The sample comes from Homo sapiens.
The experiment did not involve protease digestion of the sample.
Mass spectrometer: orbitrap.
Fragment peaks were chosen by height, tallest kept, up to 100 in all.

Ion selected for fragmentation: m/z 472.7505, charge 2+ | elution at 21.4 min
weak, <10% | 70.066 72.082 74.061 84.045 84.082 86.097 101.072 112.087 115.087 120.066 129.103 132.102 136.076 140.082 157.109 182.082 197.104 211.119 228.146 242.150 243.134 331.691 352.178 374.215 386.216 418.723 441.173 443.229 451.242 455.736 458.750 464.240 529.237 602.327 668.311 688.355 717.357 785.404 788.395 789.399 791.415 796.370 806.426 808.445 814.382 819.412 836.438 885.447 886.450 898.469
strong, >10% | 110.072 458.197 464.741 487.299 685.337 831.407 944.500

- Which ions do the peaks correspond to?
  132.102 = y1 | 487.299 = y4 | 602.327 = y5 | 717.357 = y6 | 788.395 = y7 | 228.146 = b2 | 458.197 = b4 | 529.237 = b5 | 685.337 = b6 | 242.150 = y2-H2O | 243.134 = y2-NH3 | 211.119 = b2-NH3 | 441.173 = b4-NH3 | 668.311 = b6-NH3 | 796.370 = b7-NH3 | 464.240 = precursor-NH3(2+) | 84.045 = immonium Q-NH3 | 86.097 = immonium L/I | 101.072 = immonium Q | 112.087 = immonium R-NH3

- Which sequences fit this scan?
  RADDARQL
Probability correct: 99%
Could also be: none